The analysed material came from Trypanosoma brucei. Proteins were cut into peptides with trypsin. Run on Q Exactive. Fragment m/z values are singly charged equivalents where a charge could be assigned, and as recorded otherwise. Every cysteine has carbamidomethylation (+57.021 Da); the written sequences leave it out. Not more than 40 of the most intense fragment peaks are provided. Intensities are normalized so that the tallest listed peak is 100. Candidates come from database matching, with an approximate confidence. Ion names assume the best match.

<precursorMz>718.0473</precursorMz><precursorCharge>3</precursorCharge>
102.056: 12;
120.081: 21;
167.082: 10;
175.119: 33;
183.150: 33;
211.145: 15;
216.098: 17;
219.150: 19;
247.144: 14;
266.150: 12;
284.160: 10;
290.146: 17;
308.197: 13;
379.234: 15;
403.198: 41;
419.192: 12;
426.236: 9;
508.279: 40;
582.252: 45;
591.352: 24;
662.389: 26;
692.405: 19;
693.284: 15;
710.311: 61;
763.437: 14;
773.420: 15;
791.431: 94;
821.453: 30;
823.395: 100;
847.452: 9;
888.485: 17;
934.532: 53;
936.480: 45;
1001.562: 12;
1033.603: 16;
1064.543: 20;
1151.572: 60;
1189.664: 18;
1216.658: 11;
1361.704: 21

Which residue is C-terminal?
Arginine (R)

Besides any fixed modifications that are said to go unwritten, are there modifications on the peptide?
Modifications to report: none.

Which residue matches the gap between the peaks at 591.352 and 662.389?
Observed difference: 71.037. Matching residue: alanine (A). Residue mass: 71.037.

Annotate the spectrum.
823.40: y6 | 791.43: b8 | 710.31: y5 | 1151.57: y9 | 582.25: y4 | 936.48: y7 | 403.20: y6-H2O++ | 508.28: int. PPIAE | 183.15: int. PI-CO | 175.12: y1 | 662.39: b7 | 591.35: b6 | 1361.70: y11 | 1064.54: y8 | 290.15: y2 | 888.49: b9 | 216.10: int. SQ | 773.42: b8-H2O | 693.28: y5-NH3 | 379.23: int. PPIA | 211.15: int. PI | 763.44: a8 | 308.20: int. PPI | 102.06: immonium E | 1001.56: b10 | 266.15: b3-H2O | 419.19: y3 | 1216.66: b12 | 284.16: b3 | 167.08: b2-H2O | 426.24: int. PISQ

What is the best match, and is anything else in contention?
1. PSVPPIAEPISQLLQYEDR [99%]